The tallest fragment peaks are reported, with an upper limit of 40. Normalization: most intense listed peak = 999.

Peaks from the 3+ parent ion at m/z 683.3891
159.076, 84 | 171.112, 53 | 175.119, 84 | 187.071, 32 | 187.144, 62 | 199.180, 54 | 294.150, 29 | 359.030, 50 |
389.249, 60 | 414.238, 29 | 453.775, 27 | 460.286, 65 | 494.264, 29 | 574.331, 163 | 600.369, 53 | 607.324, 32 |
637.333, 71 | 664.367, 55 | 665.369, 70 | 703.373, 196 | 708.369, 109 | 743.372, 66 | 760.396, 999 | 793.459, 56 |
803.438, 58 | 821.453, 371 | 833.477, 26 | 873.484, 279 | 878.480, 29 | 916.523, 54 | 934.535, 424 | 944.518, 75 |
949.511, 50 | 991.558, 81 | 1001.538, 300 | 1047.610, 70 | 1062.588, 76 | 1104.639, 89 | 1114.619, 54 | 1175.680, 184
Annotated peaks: y1 +R = 175.119, y3 +TI = 389.249, y4 +A = 460.286, y5 +N = 574.331, y6 +E = 703.373, y7 +G = 760.396, y8 +I = 873.484, y9 +A = 944.518, y10 +G = 1001.538, y11 +I = 1114.619, b6 = 637.333, b7 +A = 708.369, b8 +L = 821.453, b9 +L = 934.535, b10 +I = 1047.610, b11 +G = 1104.639, b12 +A = 1175.680, y7-NH3 = 743.372, b8-H2O = 803.438, b9-H2O = 916.523, a2 = 187.144, a8 = 793.459, int(GE-CO) = 159.076, int(LG) = 171.112, int(GE) = 187.071
Rank 1: TLGDHLALLIGAIGENATIR, probability 0.98
Precursor error: +1.4 ppm
Share of listed intensity explained: 85%
Bond coverage: 13 of 19
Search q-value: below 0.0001
Organism: Drosophila melanogaster
Neutral mass: 2047.145 Da
Order not fixed by the main ion series: T1-L6, T18-I19

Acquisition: Organism(s): Drosophila melanogaster. Digestion was done with trypsin. Instrument = Q Exactive HF; fragmentation = HCD.